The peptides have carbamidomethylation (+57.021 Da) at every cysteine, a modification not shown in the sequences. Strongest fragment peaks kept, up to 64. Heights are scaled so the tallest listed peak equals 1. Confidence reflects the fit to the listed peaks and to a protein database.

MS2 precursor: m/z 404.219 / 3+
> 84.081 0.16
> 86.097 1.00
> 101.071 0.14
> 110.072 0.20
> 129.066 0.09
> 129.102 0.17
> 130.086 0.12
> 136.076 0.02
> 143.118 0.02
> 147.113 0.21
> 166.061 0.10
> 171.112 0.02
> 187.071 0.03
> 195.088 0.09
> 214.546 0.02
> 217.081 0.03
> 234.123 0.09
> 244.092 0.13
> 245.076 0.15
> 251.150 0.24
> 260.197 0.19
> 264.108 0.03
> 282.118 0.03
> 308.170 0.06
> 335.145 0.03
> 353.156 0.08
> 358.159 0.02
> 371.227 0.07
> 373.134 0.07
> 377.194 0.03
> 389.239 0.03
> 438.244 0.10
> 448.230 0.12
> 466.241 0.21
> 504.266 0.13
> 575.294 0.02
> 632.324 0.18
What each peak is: y1 +K = 147.113; y2 +L = 260.197; y3 +E = 389.239; y4 +D = 504.266; y6 +GA = 632.324; b2 +IH = 251.150; b3 +G = 308.170; b5 +SA = 466.241; y1-H2O = 129.102; y1-NH3 = 130.086; y3-H2O = 371.227; b4-H2O = 377.194; b5-H2O = 448.230; a5 = 438.244; int(GA-CO) = 101.071; int(GA) = 129.066; int(LG-CO) = 143.118; int(LG) = 171.112; int(AD) = 187.071; int(HG) = 195.088; int(DE-CO) = 217.081; int(GAD) = 244.092; int(DE) = 245.076; int(HGS-H2O) = 264.108; int(HGS) = 282.118; int(HGSA) = 353.156; int(DEL) = 358.159; int(GADE) = 373.134; imm(K-NH3) = 84.081; imm(L/I) = 86.097; imm(H) = 110.072
Putative peptide: IHGSALGADELK
Conf.: 99%
Calculated monoisotopic mass: 1209.6354 Da; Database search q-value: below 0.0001; Measured neutral mass: 1209.635 Da; Order not fixed by the main ion series: I1-H2, S4-A5, G7-A8

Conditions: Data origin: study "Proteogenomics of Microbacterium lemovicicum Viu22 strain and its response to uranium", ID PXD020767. Species: Microbacterium sp. LEw-1055. The sample: strain: Viu22. The peptides come from proteins digested with trypsin. Run on Q Exactive HF.